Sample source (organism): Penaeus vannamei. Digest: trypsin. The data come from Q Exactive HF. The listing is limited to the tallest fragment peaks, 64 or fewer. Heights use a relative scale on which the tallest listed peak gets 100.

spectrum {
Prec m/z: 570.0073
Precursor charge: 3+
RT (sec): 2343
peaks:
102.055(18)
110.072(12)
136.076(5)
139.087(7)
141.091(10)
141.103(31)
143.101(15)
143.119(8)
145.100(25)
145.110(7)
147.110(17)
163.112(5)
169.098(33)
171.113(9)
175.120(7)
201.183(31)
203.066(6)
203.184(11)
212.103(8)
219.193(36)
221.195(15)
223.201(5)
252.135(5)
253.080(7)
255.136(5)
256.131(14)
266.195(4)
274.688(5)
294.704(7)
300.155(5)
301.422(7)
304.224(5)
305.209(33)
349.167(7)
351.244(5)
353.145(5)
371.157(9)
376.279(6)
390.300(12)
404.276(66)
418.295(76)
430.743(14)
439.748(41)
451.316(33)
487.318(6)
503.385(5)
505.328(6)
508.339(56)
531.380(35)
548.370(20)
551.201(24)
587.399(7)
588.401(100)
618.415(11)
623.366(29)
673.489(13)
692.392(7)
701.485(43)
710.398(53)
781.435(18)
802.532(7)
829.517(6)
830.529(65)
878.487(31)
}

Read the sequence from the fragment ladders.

The precursor's neutral mass is 1707.000 Da, given m/z 570.0073 and charge 3+.

The y ions, taken from the C-terminus, build up from water plus a proton (19.018):
y1 451.316: +432.298 = K(+304.21)
y2 508.339: +57.023 = G
y3 623.366: +115.027 = D
y4 710.398: +87.032 = S
y5 781.435: +71.037 = A
y6 878.487: +97.052 = P
Whole peptide (MH+) minus the last y ion: 829.52 = an unassigned stretch

b-ion ladder, read starting at the N-terminus, from a single proton (1.007):
b1 418.295: +417.288 = L/I with the terminal +304.21
b2 531.380: +113.085 = L/I
b3 588.401: +57.021 = G
b4 701.485: +113.084 = L/I
b5 830.529: +129.044 = E

The spectrum is assigned to [+304.2054]-LIGIEPASDGK[+304.2054], calculated mass 1707.003 Da. The ladders do not distinguish L from I.

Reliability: confident, 99%
Peak annotations: b3 (588.401), b1 (418.295), b5 (830.529), y2 (508.339), y4 (710.398), b4 (701.485), y6^2 (439.748), b2 (531.380), y1 (451.316), int(PA) (169.098), y6 (878.487), int(PA-CO) (141.103), y3 (623.366), immonium E (102.055), y5 (781.435), int(PAS) (256.131), y6-H2O^2 (430.743), a4 (673.489), a1 (390.300), int(PASD) (371.157), int(IG) (171.113), int(IG-CO) (143.119), a5 (802.532), y4-H2O (692.392), int(SD) (203.066), a2 (503.385), int(GIE) (300.155)